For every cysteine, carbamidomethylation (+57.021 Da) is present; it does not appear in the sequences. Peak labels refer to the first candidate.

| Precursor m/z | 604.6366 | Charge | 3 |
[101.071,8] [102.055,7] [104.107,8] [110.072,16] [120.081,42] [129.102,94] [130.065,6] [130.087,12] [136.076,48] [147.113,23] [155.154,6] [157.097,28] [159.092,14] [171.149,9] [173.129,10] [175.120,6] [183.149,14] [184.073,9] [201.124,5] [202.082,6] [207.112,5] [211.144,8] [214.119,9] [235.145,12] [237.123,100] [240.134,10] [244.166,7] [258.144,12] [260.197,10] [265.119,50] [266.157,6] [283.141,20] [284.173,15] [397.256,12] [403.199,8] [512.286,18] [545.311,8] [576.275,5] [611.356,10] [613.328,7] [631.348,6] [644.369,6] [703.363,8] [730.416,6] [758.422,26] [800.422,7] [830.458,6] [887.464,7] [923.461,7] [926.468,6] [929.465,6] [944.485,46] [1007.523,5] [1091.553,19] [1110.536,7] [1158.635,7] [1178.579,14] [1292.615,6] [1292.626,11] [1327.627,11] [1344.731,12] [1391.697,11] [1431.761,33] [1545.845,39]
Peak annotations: y(1) 147.113 | y(2) 284.173 | y(3) 397.256 | y(4) 512.286 | y(5) 611.356 | y(6) 758.422 | y(7) 887.464 | y(8) 944.485 | y(9) 1091.553 | y(10) 1178.579 | y(11) 1292.626 | y(12) 1391.697 | b(2) 157.097 | b(3) 258.144 | y(1)-NH3 130.087 | y(8)-H2O 926.468 | b(3)-H2O 240.134 | b(4)-H2O 403.199 | a(2) 129.102 | int. VT-CO 173.129 | int. NS-H2O 184.073 | int. VT 201.124 | int. NS 202.082 | int. VN 214.119 | int. TY-CO 237.123 | int. TY 265.119 | immonium E 102.055 | immonium H 110.072 | immonium F 120.081 | immonium Y 136.076
Suggested sequence: GVTYVNSFGEFVDLHK
Est. probability: 99%
Molecular formula: C84H122N20O25 | Precursor error: -0.6 ppm | Share of listed intensity explained: 67% | Backbone bonds with an ion: 14 of 15 | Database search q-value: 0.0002 | From protein: Thioredoxin reductase 3 (Txnrd3, Q99MD6) | Residues: 277-292 | Organism: Mus musculus

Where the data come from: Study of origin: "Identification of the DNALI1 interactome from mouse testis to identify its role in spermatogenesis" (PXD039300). Sample species: Mus musculus. Testis lysate immunoprecipitated with anti-DNALI1 antibody and protein A/G beads; eluates acetone-precipitated, trypsin-digested; nanoLC on C18 PepMap 25 cm column, 53 min gradient, Orbitrap Fusion, HCD data-dependent acquisition. The sample: material: testis; genotype: wild type; treatment: anti-DNALI1 immunoprecipitation; extract: anti-DNALI1 immunoprecipitate; method: Orbitrap Fusion HCD DDA. Protease: trypsin. Processing: isotope clusters collapsed and converted to charge 1; other peaks left as measured.